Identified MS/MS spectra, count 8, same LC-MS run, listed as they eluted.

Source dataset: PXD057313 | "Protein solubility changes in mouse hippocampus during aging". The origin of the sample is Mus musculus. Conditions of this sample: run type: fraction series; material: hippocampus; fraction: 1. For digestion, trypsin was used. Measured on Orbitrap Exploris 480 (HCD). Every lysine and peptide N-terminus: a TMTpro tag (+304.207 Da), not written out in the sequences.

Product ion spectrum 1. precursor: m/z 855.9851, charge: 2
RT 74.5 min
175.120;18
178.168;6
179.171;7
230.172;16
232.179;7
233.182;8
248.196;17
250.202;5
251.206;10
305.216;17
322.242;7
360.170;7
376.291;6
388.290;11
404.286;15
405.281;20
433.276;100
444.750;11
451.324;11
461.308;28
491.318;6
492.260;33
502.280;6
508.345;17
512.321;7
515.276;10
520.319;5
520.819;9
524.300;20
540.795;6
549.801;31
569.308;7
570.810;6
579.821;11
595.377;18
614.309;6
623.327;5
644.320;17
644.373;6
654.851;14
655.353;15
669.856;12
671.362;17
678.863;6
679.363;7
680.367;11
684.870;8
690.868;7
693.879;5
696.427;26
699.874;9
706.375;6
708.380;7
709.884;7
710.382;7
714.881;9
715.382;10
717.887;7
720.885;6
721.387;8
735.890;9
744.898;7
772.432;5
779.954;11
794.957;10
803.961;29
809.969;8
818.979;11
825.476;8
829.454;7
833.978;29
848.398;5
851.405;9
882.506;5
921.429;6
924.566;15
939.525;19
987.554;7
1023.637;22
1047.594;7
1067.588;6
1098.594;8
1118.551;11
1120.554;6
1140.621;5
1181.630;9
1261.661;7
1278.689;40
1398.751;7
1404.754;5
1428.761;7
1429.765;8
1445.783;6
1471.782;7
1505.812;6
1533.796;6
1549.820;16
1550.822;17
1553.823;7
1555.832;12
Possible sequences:
1. QPNQGWTSGK (confidence 0.99)
Modifications: only the fixed ones; Cleavages seen: 9 of 9; Protein match: Trinucleotide repeat-containing gene 6B protein (Tnrc6b, Q8BKI2)
Assigned peaks: 433.276 -> b1+; 1278.689 -> y9+; 696.427 -> y4+; 405.281 -> a1+; 939.525 -> y6+; 595.377 -> y3+; 508.345 -> y2+; 305.216 -> cleaved tag; 451.324 -> y1+; 1181.630 -> y8+; 829.454 -> b5+; 1261.661 -> y9-NH3+; 512.321 -> b2-H2O+; 644.373 -> b3+; 1067.588 -> y7+; 491.318 -> y2-NH3+; 882.506 -> y5+; 772.432 -> b4+

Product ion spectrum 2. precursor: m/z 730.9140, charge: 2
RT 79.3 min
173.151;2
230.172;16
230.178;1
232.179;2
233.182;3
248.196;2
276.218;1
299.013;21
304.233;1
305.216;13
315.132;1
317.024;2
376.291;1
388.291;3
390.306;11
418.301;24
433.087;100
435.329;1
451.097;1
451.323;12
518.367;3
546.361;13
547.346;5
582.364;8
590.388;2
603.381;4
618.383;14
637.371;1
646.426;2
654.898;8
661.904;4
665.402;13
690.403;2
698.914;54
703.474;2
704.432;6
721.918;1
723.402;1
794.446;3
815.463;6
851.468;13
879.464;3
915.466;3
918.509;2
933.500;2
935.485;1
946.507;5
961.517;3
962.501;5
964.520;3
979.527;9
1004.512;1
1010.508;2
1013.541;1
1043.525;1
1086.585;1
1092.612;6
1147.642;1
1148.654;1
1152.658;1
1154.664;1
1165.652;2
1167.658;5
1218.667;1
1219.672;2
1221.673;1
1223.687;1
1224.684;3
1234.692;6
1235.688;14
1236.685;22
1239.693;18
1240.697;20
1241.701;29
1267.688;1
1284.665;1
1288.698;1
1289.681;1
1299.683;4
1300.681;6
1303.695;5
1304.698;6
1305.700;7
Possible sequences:
1. LQGEM[+15.9949]MK (confidence 0.90)
Modifications: oxidation on M5; Cleavages seen: 5 of 6; Protein match: Vesicle-associated membrane protein-associated protein A (Vapa, Q9WV55)
Assigned peaks: 698.914 -> precursor-CH4SO++; 418.301 -> b1+; 665.402 -> y3-CH4SO+; 851.468 -> a5+; 305.216 -> cleaved tag; 546.361 -> b2+; 451.323 -> y1+; 390.306 -> a1+; 979.527 -> y6-CH4SO+; 582.364 -> y2+; 815.463 -> b5-CH4SO+; 946.507 -> b6-CH4SO+; 603.381 -> b3+; 915.466 -> y5+; 794.446 -> y4-CH4SO+; 518.367 -> a2+; 879.464 -> b5+; 1010.508 -> b6+; 1043.525 -> y6+

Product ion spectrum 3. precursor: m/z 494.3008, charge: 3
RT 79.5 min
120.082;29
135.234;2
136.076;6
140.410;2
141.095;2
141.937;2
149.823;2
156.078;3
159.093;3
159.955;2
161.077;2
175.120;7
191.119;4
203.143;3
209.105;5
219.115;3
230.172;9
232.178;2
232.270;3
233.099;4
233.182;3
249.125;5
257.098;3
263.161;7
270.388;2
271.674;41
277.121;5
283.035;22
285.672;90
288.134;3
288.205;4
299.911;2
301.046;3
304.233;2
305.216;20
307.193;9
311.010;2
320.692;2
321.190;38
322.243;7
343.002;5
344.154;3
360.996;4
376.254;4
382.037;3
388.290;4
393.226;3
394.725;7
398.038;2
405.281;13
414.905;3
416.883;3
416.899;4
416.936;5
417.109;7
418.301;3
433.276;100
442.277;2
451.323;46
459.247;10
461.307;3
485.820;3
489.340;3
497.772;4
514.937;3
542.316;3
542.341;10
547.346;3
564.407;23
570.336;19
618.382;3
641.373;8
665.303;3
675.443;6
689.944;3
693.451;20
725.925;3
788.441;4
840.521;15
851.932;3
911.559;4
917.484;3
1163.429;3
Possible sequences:
1. QHAFELK (confidence 0.99)
Modifications: only the fixed ones; Cleavages seen: 6 of 6; Protein match: AP-4 complex subunit epsilon-1 (Ap4e1, Q80V94)
Assigned peaks: 433.276 -> b1+; 285.672 -> b2++; 451.323 -> y1+; 321.190 -> b3++; 120.082 -> F immonium; 564.407 -> y2+; 305.216 -> cleaved tag; 693.451 -> y3+; 570.336 -> b2+; 840.521 -> y4+; 405.281 -> a1+; 542.341 -> a2+; 459.247 -> b5++; 641.373 -> b3+; 394.725 -> b4++; 675.443 -> y3-H2O+; 277.121 -> internal FE; 249.125 -> internal FE-CO; 209.105 -> internal HA; 911.559 -> y5+; 191.119 -> internal AF-CO; 788.441 -> b4+; 917.484 -> b5+; 219.115 -> internal AF

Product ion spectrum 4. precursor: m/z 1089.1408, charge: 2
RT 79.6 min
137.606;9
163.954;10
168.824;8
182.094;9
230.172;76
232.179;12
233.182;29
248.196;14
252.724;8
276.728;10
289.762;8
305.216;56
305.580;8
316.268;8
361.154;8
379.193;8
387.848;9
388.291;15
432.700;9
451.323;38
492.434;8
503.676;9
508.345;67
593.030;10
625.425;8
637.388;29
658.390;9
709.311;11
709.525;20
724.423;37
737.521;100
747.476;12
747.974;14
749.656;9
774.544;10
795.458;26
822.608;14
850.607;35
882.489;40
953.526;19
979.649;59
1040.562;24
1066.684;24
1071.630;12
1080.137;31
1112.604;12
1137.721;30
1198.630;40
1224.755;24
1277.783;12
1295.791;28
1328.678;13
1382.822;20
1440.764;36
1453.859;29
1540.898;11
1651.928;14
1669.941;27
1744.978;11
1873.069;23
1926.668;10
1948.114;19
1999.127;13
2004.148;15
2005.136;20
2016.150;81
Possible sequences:
1. KLESASASASEGK (confidence 0.99)
Modifications: only the fixed ones; Cleavages seen: 12 of 12; Protein match: Caskin-1 (Caskin1, Q6P9K8)
Assigned peaks: 737.521 -> b1+; 508.345 -> y2+; 979.649 -> b3+; 305.216 -> cleaved tag; 882.489 -> y6+; 1198.630 -> y10+; 451.323 -> y1+; 724.423 -> y4+; 1440.764 -> y12+; 850.607 -> b2+; 1080.137 -> precursor-H2O++; 1137.721 -> b5+; 637.388 -> y3+; 1453.859 -> b9+; 1295.791 -> b7+; 1669.941 -> b11+; 795.458 -> y5+; 1066.684 -> b4+; 1224.755 -> b6+; 1040.562 -> y8+; 1382.822 -> b8+; 709.525 -> a1+; 953.526 -> y7+; 822.608 -> a2+; 1651.928 -> b11-H2O+; 1277.783 -> b7-H2O+; 1540.898 -> b10+

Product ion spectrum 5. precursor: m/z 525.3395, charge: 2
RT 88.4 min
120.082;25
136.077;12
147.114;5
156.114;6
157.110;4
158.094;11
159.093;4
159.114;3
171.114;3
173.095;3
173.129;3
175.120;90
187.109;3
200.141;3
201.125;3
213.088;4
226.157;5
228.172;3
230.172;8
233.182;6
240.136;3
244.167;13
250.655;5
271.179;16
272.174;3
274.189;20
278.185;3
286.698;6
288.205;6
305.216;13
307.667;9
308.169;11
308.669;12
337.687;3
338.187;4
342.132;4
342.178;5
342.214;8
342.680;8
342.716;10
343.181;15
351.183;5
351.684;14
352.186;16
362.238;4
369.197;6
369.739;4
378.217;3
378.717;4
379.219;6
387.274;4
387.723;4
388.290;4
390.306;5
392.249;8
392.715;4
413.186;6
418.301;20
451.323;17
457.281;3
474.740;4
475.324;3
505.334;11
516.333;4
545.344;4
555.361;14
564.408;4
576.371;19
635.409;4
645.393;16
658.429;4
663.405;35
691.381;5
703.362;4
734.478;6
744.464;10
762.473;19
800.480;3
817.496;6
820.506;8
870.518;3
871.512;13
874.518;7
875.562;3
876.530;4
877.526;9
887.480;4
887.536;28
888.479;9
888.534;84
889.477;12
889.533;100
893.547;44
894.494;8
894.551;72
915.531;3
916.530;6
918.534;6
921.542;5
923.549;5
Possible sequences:
1. SLASVIR (confidence 0.99)
Modifications: only the fixed ones; Cleavages seen: 6 of 6; Protein match: Teneurin-3 (Tenm3, Q9WTS6)
Assigned peaks: 175.120 -> y1+; 663.405 -> b4+; 762.473 -> b5+; 576.371 -> b3+; 645.393 -> b4-H2O+; 271.179 -> y2-NH3+; 305.216 -> cleaved tag; 158.094 -> y1-NH3+; 505.334 -> b2+; 744.464 -> b5-H2O+; 392.249 -> b1+; 734.478 -> a5+; 288.205 -> y2+; 157.110 -> y1-H2O+; 658.429 -> y6+; 545.344 -> y5+; 387.274 -> y3+; 516.333 -> precursor-H2O++; 635.409 -> a4+; 457.281 -> y4-NH3+; 875.562 -> b6+

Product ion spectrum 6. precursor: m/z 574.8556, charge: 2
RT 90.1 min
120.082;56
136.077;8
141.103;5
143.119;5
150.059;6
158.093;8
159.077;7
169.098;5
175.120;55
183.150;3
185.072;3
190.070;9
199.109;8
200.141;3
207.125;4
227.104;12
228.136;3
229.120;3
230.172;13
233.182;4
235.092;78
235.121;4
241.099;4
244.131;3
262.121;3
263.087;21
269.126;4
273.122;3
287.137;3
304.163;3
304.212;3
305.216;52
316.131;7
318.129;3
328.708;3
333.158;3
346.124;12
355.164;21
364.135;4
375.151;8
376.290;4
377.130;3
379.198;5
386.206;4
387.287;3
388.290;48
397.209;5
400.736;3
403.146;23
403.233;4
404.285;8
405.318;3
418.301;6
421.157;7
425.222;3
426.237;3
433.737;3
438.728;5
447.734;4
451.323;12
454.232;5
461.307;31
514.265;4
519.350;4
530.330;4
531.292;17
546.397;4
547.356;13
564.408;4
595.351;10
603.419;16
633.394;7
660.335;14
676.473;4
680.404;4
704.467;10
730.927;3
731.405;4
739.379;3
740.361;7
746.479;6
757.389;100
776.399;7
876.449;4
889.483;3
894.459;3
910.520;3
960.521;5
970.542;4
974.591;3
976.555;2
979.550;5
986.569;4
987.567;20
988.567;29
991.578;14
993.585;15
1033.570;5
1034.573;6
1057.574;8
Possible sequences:
1. LTGGLLDR (confidence 0.90)
Modifications: only the fixed ones; Cleavages seen: 5 of 7; Protein match: Ankyrin-3 (Ank3, G5E8K5)
Assigned peaks: 175.120 -> y1+; 305.216 -> cleaved tag; 158.093 -> y1-NH3+; 633.394 -> b4+; 746.479 -> b5+; 418.301 -> b1+; 403.233 -> y3+; 386.206 -> y3-NH3+; 731.405 -> y7+; 519.350 -> b2+; 273.122 -> y2-NH3+; 974.591 -> b7+

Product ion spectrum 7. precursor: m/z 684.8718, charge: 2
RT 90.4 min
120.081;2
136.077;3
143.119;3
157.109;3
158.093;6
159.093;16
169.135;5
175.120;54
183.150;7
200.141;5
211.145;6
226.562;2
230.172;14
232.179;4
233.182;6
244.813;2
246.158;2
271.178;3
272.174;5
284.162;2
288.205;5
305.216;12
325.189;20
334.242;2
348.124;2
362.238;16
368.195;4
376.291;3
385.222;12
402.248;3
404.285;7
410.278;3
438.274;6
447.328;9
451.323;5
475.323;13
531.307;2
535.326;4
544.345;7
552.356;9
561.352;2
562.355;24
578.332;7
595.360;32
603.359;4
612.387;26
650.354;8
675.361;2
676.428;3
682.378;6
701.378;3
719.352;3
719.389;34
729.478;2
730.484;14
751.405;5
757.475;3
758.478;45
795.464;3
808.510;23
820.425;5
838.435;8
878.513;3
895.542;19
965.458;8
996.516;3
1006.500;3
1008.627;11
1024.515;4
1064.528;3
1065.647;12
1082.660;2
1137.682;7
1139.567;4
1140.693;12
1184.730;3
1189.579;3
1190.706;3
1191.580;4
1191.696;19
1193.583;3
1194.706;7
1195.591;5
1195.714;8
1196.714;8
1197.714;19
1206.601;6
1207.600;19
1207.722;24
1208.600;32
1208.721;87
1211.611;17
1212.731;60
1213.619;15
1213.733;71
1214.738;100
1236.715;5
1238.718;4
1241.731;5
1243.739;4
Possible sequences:
1. VMDTSWVAR (confidence 0.90)
Modifications: only the fixed ones; Cleavages seen: 8 of 8; Protein match: Rho GTPase-activating protein 44 (Arhgap44, Q5SSM3)
Assigned peaks: 175.120 -> y1+; 719.389 -> y6+; 159.093 -> W immonium; 305.216 -> cleaved tag; 838.435 -> b5+; 650.354 -> b3+; 965.458 -> y8+; 404.285 -> b1+; 158.093 -> y1-NH3+; 820.425 -> b5-H2O+; 751.405 -> b4+; 1024.515 -> b6+; 535.326 -> b2+; 157.109 -> y1-H2O+; 1006.500 -> b6-H2O+; 376.291 -> a1+; 996.516 -> a6+; 701.378 -> y6-H2O+; 531.307 -> y4+; 246.158 -> y2+

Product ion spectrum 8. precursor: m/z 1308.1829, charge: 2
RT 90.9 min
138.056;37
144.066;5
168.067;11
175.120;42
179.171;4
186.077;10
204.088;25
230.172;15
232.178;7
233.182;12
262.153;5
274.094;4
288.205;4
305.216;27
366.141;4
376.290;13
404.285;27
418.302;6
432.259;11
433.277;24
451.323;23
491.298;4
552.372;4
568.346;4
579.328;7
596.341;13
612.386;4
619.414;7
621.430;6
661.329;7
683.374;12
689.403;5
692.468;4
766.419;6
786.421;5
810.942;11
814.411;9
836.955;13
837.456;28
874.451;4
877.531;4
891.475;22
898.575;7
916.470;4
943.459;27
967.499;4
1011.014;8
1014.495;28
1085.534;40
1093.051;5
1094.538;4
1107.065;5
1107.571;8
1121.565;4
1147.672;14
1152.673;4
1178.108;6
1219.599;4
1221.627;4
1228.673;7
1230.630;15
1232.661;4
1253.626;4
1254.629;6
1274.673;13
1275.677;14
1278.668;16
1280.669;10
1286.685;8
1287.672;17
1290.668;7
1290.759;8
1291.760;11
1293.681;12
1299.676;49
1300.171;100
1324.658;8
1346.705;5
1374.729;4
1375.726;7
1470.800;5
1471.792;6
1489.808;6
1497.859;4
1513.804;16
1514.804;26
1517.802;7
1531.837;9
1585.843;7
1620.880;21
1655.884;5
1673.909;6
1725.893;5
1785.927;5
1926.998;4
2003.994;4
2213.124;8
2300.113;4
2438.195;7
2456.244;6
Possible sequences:
1. QYSMEAAPAAPFRPSQGFLSR (confidence 0.99)
Modifications: only the fixed ones; Cleavages seen: 13 of 20; Protein match: Ras/Rap GTPase-activating protein SynGAP (Syngap1, F6SEU4)
Assigned peaks: 1300.171 -> precursor-NH3++ iso1; 1299.676 -> precursor-NH3++; 175.120 -> y1+; 1085.534 -> b7+; 1014.495 -> b6+; 305.216 -> cleaved tag; 943.459 -> b5+; 1514.804 -> y14-NH3+ iso1; 433.277 -> b1+; 891.475 -> y8+; 1513.804 -> y14-NH3+; 1275.677 -> y11-NH3+ iso1; 596.341 -> b2+; 1274.673 -> y11-NH3+; 836.955 -> y16++; 683.374 -> b3+; 814.411 -> b4+; 1324.658 -> b10+; 579.328 -> y5+; 1655.884 -> y16-NH3+; 262.153 -> y2+; 786.421 -> a4+; 874.451 -> y8-NH3+; 568.346 -> a2+; 1253.626 -> b9+